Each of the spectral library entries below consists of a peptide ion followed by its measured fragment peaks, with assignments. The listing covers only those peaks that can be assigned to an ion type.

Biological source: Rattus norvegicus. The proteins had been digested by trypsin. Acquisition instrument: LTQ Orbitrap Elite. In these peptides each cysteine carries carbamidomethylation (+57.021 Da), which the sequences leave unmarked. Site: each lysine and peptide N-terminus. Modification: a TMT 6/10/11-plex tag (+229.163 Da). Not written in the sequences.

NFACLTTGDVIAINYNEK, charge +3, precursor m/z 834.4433
136.076	13	imm Y
230.170	100	tag ion
274.104	24	int(TGD)
375.153	21	int(TTGD)
376.276	82	y1
491.285	23	b2
505.321	29	y2
562.320	44	b3
619.366	36	y3
722.349	51	b4
782.423	42	y4
896.471	48	y5
936.499	33	b6
1009.568	24	y6
1080.609	33	y7
1209.605	81	b9
Confidence: confident

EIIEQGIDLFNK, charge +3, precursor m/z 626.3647
101.071	11	imm Q
120.081	48	imm F
143.118	15	int(GI-CO)
171.113	12	int(GI)
230.170	52	tag ion
286.141	10	int(GID)
359.214	16	b1
376.276	48	y1
444.303	14	a2
472.296	46	b2
490.319	100	y2
585.382	59	b3
637.386	67	y3
714.423	43	b4
842.480	28	b5
865.498	29	y5
899.504	60	b6
Confidence: confident

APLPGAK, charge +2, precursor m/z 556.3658
230.170	100	tag ion
273.213	29	a1
301.208	45	b1
376.276	32	y1
398.260	9	b2
483.349	10	a3
504.335	4	y3
511.345	22	b3
601.387	67	y4
714.473	5	y5
811.524	23	y6
Confidence: fairly confident

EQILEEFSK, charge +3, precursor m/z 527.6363
101.071	8	imm Q
102.055	38	imm E
120.081	85	imm F
230.170	53	tag ion
241.082	9	int(EE-H2O)
243.133	7	int(LE)
259.092	6	int(EE)
331.218	7	a1
359.211	23	b1
376.276	67	y1
459.277	11	a2
463.308	76	y2
487.272	100	b2
572.360	30	a3
600.356	95	b3
610.376	48	y3
713.440	30	b4
739.418	22	y4
842.484	31	b5
851.436	22	y5-NH3
868.464	15	y5
971.527	19	b6
Confidence: confident

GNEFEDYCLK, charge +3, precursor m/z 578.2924
102.055	17	imm E
120.081	65	imm F
133.043	16	imm C(cam)
136.076	100	imm Y
230.170	81	tag ion
376.276	91	y1
401.236	7	b2
489.360	49	y2
502.283	13	a3
530.277	53	b3
649.393	28	y3
677.344	24	b4
806.396	9	b5
812.464	10	y4
921.415	57	b6
927.492	6	y5
Confidence: confident